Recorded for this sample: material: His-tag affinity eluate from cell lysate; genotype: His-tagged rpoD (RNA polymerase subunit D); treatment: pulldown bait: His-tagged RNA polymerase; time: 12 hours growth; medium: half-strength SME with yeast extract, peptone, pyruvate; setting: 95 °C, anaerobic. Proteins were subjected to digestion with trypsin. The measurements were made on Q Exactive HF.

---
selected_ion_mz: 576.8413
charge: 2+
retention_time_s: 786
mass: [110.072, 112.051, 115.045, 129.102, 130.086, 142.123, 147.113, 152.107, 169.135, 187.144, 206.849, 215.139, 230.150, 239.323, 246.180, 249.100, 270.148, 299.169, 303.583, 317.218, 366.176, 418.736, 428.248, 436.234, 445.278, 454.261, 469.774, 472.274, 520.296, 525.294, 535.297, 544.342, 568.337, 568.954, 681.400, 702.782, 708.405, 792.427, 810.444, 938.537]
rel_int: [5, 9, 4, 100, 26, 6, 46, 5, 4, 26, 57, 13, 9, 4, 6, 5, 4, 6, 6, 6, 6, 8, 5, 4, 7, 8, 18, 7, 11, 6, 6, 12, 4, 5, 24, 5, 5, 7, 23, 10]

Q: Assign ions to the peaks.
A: {"147.11": "y1", "246.18": "y2", "317.22": "y3", "445.28": "y4", "544.34": "y5", "681.40": "y6", "810.44": "y7", "938.54": "y8", "469.77": "y8++", "520.30": "y9++", "215.14": "b2", "472.27": "b4", "708.41": "b6", "418.74": "b7++", "454.26": "b8++", "129.10": "y1-H2O", "130.09": "y1-NH3", "428.25": "y4-NH3", "792.43": "y7-H2O", "187.14": "a2", "568.34": "prec-NH3++", "230.15": "internal-TK", "299.17": "internal-VQA", "366.18": "internal-EHV", "110.07": "imm H"}

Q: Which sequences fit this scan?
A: {"LTKEHVQAVK": 0.99}

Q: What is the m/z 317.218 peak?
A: That's y3 at m/z 317.218, in other words the last 3 residues (AVK), charge 1+.

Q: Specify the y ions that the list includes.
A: y1, y2, y3, y4, y5, y6, y7, y8 and y9.

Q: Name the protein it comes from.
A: DNA-directed RNA polymerase subunit beta (PF1564, Q8U0M3), residues 586 to 595.